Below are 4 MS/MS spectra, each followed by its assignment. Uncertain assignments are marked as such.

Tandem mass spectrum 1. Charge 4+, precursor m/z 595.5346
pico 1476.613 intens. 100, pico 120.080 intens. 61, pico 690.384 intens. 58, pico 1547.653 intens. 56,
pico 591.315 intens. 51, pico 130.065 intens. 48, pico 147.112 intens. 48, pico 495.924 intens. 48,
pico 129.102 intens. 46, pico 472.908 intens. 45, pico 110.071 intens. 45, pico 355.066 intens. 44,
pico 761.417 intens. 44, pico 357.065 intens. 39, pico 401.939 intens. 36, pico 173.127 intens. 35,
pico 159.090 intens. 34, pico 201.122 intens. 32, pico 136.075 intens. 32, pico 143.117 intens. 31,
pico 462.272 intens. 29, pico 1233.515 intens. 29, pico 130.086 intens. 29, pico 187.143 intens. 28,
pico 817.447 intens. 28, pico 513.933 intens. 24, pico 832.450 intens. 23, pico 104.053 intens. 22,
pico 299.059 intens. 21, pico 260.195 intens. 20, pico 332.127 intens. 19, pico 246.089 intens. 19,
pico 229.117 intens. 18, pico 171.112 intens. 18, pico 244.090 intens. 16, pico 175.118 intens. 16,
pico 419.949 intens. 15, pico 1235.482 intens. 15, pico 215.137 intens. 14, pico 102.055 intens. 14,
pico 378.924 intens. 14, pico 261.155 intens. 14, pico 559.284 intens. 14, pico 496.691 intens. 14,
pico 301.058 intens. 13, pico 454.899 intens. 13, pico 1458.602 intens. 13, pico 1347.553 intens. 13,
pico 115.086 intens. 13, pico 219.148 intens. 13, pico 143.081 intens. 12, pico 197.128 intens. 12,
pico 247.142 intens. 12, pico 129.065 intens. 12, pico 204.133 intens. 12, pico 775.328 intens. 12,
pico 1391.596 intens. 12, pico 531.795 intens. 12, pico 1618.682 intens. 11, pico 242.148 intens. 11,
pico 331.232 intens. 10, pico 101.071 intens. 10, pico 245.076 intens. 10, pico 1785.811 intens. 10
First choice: no reliable match
Neutral mass: 2378.109 Da

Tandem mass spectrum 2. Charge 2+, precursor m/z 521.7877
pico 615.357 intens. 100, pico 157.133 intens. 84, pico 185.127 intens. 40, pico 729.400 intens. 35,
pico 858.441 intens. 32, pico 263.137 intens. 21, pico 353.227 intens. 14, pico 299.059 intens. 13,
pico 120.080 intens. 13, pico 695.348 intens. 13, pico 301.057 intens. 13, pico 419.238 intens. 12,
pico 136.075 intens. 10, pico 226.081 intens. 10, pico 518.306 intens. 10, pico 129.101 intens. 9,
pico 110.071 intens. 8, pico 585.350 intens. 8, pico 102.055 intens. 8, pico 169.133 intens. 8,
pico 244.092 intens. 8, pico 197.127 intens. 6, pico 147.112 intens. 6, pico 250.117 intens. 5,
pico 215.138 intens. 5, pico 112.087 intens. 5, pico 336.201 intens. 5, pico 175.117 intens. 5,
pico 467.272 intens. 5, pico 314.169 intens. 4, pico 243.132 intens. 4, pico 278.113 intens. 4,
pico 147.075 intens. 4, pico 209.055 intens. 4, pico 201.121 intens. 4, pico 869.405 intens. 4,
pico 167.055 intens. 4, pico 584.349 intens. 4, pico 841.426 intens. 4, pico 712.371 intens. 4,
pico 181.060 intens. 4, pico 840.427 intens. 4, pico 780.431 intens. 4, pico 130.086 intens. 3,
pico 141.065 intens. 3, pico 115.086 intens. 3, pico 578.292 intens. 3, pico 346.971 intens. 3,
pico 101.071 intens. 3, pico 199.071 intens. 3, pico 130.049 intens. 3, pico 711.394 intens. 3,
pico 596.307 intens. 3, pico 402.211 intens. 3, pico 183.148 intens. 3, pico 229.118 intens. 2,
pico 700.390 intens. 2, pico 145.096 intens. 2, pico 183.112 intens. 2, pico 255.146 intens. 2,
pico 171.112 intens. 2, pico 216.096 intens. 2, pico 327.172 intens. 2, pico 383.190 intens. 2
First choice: ALENPVRPF
Posterior probability: 99%
Chemical formula: C48H75N13O13
Calculated mass: 1041.5607 Da
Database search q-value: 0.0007
Neutral mass: 1041.561 Da
What each peak is:
pico 615.357 intens. 100 (y5), pico 157.133 intens. 84 (a2), pico 185.127 intens. 40 (b2), pico 729.400 intens. 35 (y6),
pico 858.441 intens. 32 (y7), pico 263.137 intens. 21 (y2), pico 353.227 intens. 14 (internal PVR), pico 299.059 intens. 13 (unassigned),
pico 120.080 intens. 13 (imm. F), pico 695.348 intens. 13 (unassigned), pico 301.057 intens. 13 (unassigned), pico 419.238 intens. 12 (y3),
pico 136.075 intens. 10 (unassigned), pico 226.081 intens. 10 (internal EN-H2O), pico 518.306 intens. 10 (y4), pico 129.101 intens. 9 (unassigned),
pico 110.071 intens. 8 (unassigned), pico 585.350 intens. 8 (unassigned), pico 102.055 intens. 8 (imm. E), pico 169.133 intens. 8 (internal PV-CO),
pico 244.092 intens. 8 (internal EN), pico 197.127 intens. 6 (internal PV), pico 147.112 intens. 6 (unassigned), pico 250.117 intens. 5 (unassigned),
pico 215.138 intens. 5 (internal LE-CO), pico 112.087 intens. 5 (imm. R-NH3), pico 336.201 intens. 5 (unassigned), pico 175.117 intens. 5 (unassigned),
pico 467.272 intens. 5 (internal NPVR), pico 314.169 intens. 4 (b3), pico 243.132 intens. 4 (internal LE), pico 278.113 intens. 4 (unassigned),
pico 147.075 intens. 4 (unassigned), pico 209.055 intens. 4 (unassigned), pico 201.121 intens. 4 (unassigned), pico 869.405 intens. 4 (unassigned),
pico 167.055 intens. 4 (unassigned), pico 584.349 intens. 4 (unassigned), pico 841.426 intens. 4 (y7-H2O iso1), pico 712.371 intens. 4 (y6-NH3),
pico 181.060 intens. 4 (unassigned), pico 840.427 intens. 4 (y7-H2O), pico 780.431 intens. 4 (b7), pico 130.086 intens. 3 (unassigned),
pico 141.065 intens. 3 (unassigned), pico 115.086 intens. 3 (unassigned), pico 578.292 intens. 3 (unassigned), pico 346.971 intens. 3 (unassigned),
pico 101.071 intens. 3 (unassigned), pico 199.071 intens. 3 (unassigned), pico 130.049 intens. 3 (unassigned), pico 711.394 intens. 3 (unassigned),
pico 596.307 intens. 3 (unassigned), pico 402.211 intens. 3 (y3-NH3), pico 183.148 intens. 3 (unassigned), pico 229.118 intens. 2 (unassigned),
pico 700.390 intens. 2 (unassigned), pico 145.096 intens. 2 (unassigned), pico 183.112 intens. 2 (unassigned), pico 255.146 intens. 2 (unassigned),
pico 171.112 intens. 2 (unassigned), pico 216.096 intens. 2 (internal EN-CO), pico 327.172 intens. 2 (unassigned), pico 383.190 intens. 2 (unassigned)

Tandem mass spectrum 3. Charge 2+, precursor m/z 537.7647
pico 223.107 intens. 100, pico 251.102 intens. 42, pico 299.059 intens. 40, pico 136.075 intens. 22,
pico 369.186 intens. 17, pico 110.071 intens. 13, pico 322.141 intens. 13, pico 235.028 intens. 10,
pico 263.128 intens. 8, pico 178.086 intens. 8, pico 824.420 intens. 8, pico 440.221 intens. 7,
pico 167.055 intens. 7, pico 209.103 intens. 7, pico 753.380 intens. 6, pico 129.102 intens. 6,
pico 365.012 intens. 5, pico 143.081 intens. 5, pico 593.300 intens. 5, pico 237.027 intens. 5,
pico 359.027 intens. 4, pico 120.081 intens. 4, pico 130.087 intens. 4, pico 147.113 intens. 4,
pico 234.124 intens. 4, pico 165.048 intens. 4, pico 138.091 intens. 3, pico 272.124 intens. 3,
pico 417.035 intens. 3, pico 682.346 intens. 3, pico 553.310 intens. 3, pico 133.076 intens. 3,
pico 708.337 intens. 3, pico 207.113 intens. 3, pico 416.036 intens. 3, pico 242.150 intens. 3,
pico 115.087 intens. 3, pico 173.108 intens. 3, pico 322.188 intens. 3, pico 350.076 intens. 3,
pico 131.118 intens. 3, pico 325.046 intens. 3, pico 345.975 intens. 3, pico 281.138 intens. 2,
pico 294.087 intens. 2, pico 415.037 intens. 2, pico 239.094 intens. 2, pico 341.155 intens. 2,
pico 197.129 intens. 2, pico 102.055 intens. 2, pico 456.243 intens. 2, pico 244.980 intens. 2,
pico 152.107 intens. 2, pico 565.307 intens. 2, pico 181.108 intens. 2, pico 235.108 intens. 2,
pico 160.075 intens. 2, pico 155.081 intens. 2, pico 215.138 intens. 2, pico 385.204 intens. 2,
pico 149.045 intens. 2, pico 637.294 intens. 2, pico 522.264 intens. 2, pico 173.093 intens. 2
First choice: SYAAEIAHNV
Posterior probability: 99%
Chemical formula: C47H71N13O16
Calculated mass: 1073.5142 Da
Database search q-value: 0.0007
Neutral mass: 1073.515 Da
What each peak is:
pico 223.107 intens. 100 (a2), pico 251.102 intens. 42 (b2), pico 299.059 intens. 40 (unassigned), pico 136.075 intens. 22 (imm. Y),
pico 369.186 intens. 17 (y3), pico 110.071 intens. 13 (imm. H), pico 322.141 intens. 13 (b3), pico 235.028 intens. 10 (unassigned),
pico 263.128 intens. 8 (unassigned), pico 178.086 intens. 8 (unassigned), pico 824.420 intens. 8 (y8), pico 440.221 intens. 7 (y4),
pico 167.055 intens. 7 (unassigned), pico 209.103 intens. 7 (internal AH), pico 753.380 intens. 6 (y7), pico 129.102 intens. 6 (unassigned),
pico 365.012 intens. 5 (unassigned), pico 143.081 intens. 5 (internal AA), pico 593.300 intens. 5 (unassigned), pico 237.027 intens. 5 (unassigned),
pico 359.027 intens. 4 (unassigned), pico 120.081 intens. 4 (unassigned), pico 130.087 intens. 4 (unassigned), pico 147.113 intens. 4 (unassigned),
pico 234.124 intens. 4 (unassigned), pico 165.048 intens. 4 (unassigned), pico 138.091 intens. 3 (unassigned), pico 272.124 intens. 3 (internal AAE),
pico 417.035 intens. 3 (unassigned), pico 682.346 intens. 3 (y6), pico 553.310 intens. 3 (y5), pico 133.076 intens. 3 (unassigned),
pico 708.337 intens. 3 (unassigned), pico 207.113 intens. 3 (internal YA-CO), pico 416.036 intens. 3 (unassigned), pico 242.150 intens. 3 (unassigned),
pico 115.087 intens. 3 (internal AA-CO), pico 173.108 intens. 3 (unassigned), pico 322.188 intens. 3 (internal IAH), pico 350.076 intens. 3 (unassigned),
pico 131.118 intens. 3 (unassigned), pico 325.046 intens. 3 (unassigned), pico 345.975 intens. 3 (unassigned), pico 281.138 intens. 2 (unassigned),
pico 294.087 intens. 2 (unassigned), pico 415.037 intens. 2 (unassigned), pico 239.094 intens. 2 (unassigned), pico 341.155 intens. 2 (unassigned),
pico 197.129 intens. 2 (unassigned), pico 102.055 intens. 2 (imm. E), pico 456.243 intens. 2 (unassigned), pico 244.980 intens. 2 (unassigned),
pico 152.107 intens. 2 (unassigned), pico 565.307 intens. 2 (unassigned), pico 181.108 intens. 2 (internal AH-CO), pico 235.108 intens. 2 (internal YA),
pico 160.075 intens. 2 (unassigned), pico 155.081 intens. 2 (unassigned), pico 215.138 intens. 2 (unassigned), pico 385.204 intens. 2 (internal AAEI),
pico 149.045 intens. 2 (unassigned), pico 637.294 intens. 2 (unassigned), pico 522.264 intens. 2 (unassigned), pico 173.093 intens. 2 (unassigned)

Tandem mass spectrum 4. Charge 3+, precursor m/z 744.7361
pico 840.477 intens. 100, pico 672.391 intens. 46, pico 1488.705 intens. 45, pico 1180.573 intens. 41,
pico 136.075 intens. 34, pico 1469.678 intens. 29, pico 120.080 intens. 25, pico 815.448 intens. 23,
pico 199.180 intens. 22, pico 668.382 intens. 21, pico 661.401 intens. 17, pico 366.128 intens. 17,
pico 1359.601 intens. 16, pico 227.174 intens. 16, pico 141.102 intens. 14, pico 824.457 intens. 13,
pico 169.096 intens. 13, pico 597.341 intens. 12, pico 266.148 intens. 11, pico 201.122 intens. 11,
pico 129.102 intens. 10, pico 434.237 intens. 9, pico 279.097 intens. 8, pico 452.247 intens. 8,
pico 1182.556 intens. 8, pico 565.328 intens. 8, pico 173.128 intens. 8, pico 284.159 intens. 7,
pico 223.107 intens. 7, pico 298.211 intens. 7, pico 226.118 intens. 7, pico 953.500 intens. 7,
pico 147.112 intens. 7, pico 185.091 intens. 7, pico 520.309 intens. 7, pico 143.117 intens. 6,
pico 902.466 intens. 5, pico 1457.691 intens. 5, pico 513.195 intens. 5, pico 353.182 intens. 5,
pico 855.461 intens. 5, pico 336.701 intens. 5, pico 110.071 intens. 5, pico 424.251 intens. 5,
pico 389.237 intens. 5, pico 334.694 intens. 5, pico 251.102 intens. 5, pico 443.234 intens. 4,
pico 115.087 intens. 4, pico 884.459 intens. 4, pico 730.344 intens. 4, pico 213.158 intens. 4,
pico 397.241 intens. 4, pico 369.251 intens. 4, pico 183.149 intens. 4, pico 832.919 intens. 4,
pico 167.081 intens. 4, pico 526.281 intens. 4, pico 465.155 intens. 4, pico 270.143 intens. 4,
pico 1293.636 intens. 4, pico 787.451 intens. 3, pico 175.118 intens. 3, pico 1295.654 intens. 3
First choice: RVLNNAFSYDLVPAPSVIEK
Posterior probability: 90%
Chemical formula: C102H162N26O30
Calculated mass: 2231.1950 Da
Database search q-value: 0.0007
Neutral mass: 2231.186 Da
What each peak is:
pico 840.477 intens. 100 (y8), pico 672.391 intens. 46 (y6), pico 1488.705 intens. 45 (unassigned), pico 1180.573 intens. 41 (b10),
pico 136.075 intens. 34 (imm. Y), pico 1469.678 intens. 29 (unassigned), pico 120.080 intens. 25 (b2-NH3++), pico 815.448 intens. 23 (b7),
pico 199.180 intens. 22 (unassigned), pico 668.382 intens. 21 (b6), pico 661.401 intens. 17 (unassigned), pico 366.128 intens. 17 (internal SYD),
pico 1359.601 intens. 16 (unassigned), pico 227.174 intens. 16 (unassigned), pico 141.102 intens. 14 (internal PA-CO), pico 824.457 intens. 13 (unassigned),
pico 169.096 intens. 13 (internal PA), pico 597.341 intens. 12 (b5), pico 266.148 intens. 11 (internal PAP), pico 201.122 intens. 11 (unassigned),
pico 129.102 intens. 10 (y1-H2O), pico 434.237 intens. 9 (unassigned), pico 279.097 intens. 8 (internal YD), pico 452.247 intens. 8 (internal PAPSV),
pico 1182.556 intens. 8 (unassigned), pico 565.328 intens. 8 (internal PAPSVI), pico 173.128 intens. 8 (unassigned), pico 284.159 intens. 7 (internal PSV),
pico 223.107 intens. 7 (internal SY-CO), pico 298.211 intens. 7 (unassigned), pico 226.118 intens. 7 (unassigned), pico 953.500 intens. 7 (unassigned),
pico 147.112 intens. 7 (y1), pico 185.091 intens. 7 (internal PS), pico 520.309 intens. 7 (unassigned), pico 143.117 intens. 6 (unassigned),
pico 902.466 intens. 5 (unassigned), pico 1457.691 intens. 5 (unassigned), pico 513.195 intens. 5 (internal FSYD), pico 353.182 intens. 5 (internal PAPS),
pico 855.461 intens. 5 (unassigned), pico 336.701 intens. 5 (y6++), pico 110.071 intens. 5 (unassigned), pico 424.251 intens. 5 (unassigned),
pico 389.237 intens. 5 (y3), pico 334.694 intens. 5 (b6++), pico 251.102 intens. 5 (internal SY), pico 443.234 intens. 4 (b8-NH3++),
pico 115.087 intens. 4 (unassigned), pico 884.459 intens. 4 (b8-H2O), pico 730.344 intens. 4 (unassigned), pico 213.158 intens. 4 (internal VL),
pico 397.241 intens. 4 (internal PSVI), pico 369.251 intens. 4 (unassigned), pico 183.149 intens. 4 (unassigned), pico 832.919 intens. 4 (unassigned),
pico 167.081 intens. 4 (internal PS-H2O), pico 526.281 intens. 4 (internal PSVIE), pico 465.155 intens. 4 (unassigned), pico 270.143 intens. 4 (unassigned),
pico 1293.636 intens. 4 (b11), pico 787.451 intens. 3 (a7), pico 175.118 intens. 3 (unassigned), pico 1295.654 intens. 3 (unassigned)

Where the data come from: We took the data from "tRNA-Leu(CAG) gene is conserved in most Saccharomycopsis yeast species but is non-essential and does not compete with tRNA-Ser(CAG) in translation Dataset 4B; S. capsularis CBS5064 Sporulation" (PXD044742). Species: Saccharomycopsis capsularis. The study asks whether the conserved tRNA-Leu(CAG) gene of Saccharomycopsis yeasts causes CUG codons to be read as leucine as well as serine, particularly in meiosis and sporulation genes. This dataset holds shotgun proteomics of sporulating Saccharomycopsis capsularis strain CBS 5064 cultures, searched for CUG-site amino acid identity. The enzyme used for digestion was trypsin. Recorded on Q Exactive. Where isotope peaks gave a fragment's charge, it was converted to its singly charged m/z.